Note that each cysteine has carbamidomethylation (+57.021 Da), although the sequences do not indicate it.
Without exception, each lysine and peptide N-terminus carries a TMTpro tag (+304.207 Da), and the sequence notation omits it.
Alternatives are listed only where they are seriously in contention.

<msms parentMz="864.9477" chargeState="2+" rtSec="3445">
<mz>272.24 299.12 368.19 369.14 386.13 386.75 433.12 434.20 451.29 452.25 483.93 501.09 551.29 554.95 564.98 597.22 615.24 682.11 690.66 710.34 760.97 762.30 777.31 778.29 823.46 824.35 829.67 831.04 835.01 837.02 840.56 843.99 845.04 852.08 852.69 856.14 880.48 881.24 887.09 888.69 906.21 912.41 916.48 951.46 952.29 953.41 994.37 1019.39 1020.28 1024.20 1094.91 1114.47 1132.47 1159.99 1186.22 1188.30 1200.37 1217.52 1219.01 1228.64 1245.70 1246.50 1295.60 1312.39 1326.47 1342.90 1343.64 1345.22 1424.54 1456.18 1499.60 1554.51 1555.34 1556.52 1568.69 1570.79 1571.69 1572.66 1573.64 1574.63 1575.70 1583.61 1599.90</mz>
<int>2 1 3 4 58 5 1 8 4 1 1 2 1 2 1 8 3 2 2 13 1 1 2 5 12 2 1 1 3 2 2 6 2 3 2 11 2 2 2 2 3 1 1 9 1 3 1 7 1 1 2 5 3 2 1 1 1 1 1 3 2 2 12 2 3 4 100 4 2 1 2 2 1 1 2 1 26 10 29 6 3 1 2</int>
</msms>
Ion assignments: y3 386.13; y5 615.24; y6 778.29; y7 906.21; y8 1019.39; y9 1132.47; y10 1295.60; b1 434.20; b3 710.34; b4 823.46; b5 951.46; b7 1228.64; b8 1343.64; y3-18 368.19; y3-17 369.14; b8-17 1326.47; prec-18^2 856.14; b4+i 824.35; b5+i 952.29; y8+i 1020.28
Possible peptides:
#1 EYLLQYNDPNR (99%)
PTMs: only the fixed ones; Precursor mass error: +0.3 ppm; Backbone bonds with an ion: 8 of 10; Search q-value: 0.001; Source protein: NADH dehydrogenase [ubiquinone] 1 beta subcomplex subunit 4 (NDUFB4, O95168); Neutral mass: 1727.881 Da

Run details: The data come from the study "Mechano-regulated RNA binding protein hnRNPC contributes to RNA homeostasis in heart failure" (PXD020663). Taxonomy: Homo sapiens. Proteolytic enzyme: trypsin. Acquisition details: instrument Orbitrap Fusion Lumos, fragmentation CID. MS2 resolution: low (0.5 m/z tolerance).